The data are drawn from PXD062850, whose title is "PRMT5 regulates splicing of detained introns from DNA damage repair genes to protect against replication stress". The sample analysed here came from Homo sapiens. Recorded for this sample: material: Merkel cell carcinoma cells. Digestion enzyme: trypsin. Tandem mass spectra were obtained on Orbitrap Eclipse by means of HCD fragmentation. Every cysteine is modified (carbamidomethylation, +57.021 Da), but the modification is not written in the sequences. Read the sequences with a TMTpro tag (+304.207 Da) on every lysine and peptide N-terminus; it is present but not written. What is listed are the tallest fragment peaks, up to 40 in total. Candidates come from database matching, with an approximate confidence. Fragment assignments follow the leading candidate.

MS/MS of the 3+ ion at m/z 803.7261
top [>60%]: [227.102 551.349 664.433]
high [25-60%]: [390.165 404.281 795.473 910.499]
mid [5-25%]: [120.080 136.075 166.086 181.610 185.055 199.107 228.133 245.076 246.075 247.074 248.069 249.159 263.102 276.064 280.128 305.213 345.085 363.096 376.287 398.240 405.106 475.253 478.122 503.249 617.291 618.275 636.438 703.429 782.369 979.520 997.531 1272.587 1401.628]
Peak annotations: 166.086: y1 +F, 280.128: y2 +N, 782.369: y6, 404.281: b1 +V, 551.349: b2 +F, 664.433: b3 +I, 795.473: b4 +M, 910.499: b5 +D, 997.531: b6 +S, 1272.587: b8 +CD, 1401.628: b9 +E, 263.102: y2-NH3, 979.520: b6-H2O, 376.287: a1, 636.438: a3, 199.107: internal-PE-CO, 227.102: internal-PE, 228.133: internal-LN, 245.076: internal-DE, 247.074: internal-MD, 248.069: internal-SC, 276.064: internal-CD, 345.085: internal-DSC-H2O, 363.096: internal-DSC, 390.165: internal-PEY, 405.106: internal-CDE, 478.122: internal-DSCD, 503.249: internal-IPEY, 617.291: internal-PEYLN, 120.080: imm. F, 136.075: imm. Y, 305.213: tag ion
Hits:
* VFIMDSCDELIPEYLNF (confident, 99%)
Modified residues: only the fixed ones
Precursor mass error: -1.7 ppm
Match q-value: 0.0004